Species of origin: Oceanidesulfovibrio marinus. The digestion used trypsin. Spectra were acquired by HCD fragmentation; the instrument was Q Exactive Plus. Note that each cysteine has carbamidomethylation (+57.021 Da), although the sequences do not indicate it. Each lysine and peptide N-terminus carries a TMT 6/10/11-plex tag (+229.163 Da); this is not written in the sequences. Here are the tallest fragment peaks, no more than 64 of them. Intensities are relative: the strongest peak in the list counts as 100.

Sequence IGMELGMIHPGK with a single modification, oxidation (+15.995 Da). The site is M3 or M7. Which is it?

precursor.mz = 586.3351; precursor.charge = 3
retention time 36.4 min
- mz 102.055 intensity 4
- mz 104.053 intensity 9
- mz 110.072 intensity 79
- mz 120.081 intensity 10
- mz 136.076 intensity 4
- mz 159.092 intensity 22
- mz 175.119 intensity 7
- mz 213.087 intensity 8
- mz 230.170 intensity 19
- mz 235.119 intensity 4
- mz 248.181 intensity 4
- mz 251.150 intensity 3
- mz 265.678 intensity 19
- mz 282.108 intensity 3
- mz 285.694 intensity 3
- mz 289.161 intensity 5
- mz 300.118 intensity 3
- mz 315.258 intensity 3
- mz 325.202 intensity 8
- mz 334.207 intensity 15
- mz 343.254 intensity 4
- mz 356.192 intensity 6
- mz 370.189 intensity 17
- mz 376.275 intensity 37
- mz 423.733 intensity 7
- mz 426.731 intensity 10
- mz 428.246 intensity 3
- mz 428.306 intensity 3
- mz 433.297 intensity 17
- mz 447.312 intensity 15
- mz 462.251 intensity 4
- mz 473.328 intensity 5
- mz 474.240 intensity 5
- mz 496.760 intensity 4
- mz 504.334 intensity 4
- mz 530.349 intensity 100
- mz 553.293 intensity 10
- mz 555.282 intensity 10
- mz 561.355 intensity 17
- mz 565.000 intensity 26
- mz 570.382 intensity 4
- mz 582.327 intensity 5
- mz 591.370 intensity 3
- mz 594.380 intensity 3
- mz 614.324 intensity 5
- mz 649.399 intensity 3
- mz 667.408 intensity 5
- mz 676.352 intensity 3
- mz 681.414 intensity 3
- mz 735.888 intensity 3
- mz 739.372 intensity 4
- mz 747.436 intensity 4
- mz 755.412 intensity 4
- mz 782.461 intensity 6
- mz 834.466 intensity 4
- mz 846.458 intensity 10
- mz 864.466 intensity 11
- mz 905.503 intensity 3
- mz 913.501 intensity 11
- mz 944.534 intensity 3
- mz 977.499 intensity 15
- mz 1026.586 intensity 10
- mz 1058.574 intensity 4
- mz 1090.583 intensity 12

Evidence: b4 at 676.352 and b6 at 846.458. Fits M3. Does not fit M7. M3 bears the modification, and the peptide is IGM[+15.9949]ELGMIHPGK.

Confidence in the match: secure, 99%
Peak annotations:
m/z 530.35: y3
m/z 110.07: imm(H)
m/z 376.28: y1
m/z 565.00: parent-CH4SO+++
m/z 265.68: y3++
m/z 230.17: cleaved tag
m/z 433.30: y2
m/z 977.50: b7
m/z 334.21: y4++
m/z 1090.58: b8
m/z 913.50: b7-CH4SO
m/z 846.46: b6
m/z 1026.59: b8-CH4SO
m/z 104.05: imm(M)
m/z 782.46: b6-CH4SO
m/z 667.41: y4
m/z 614.32: b9++
m/z 343.25: b1
m/z 235.12: HP internal
m/z 102.06: imm(E)
m/z 251.15: IH internal
m/z 649.40: y4-H2O
m/z 315.26: a1
m/z 676.35: b4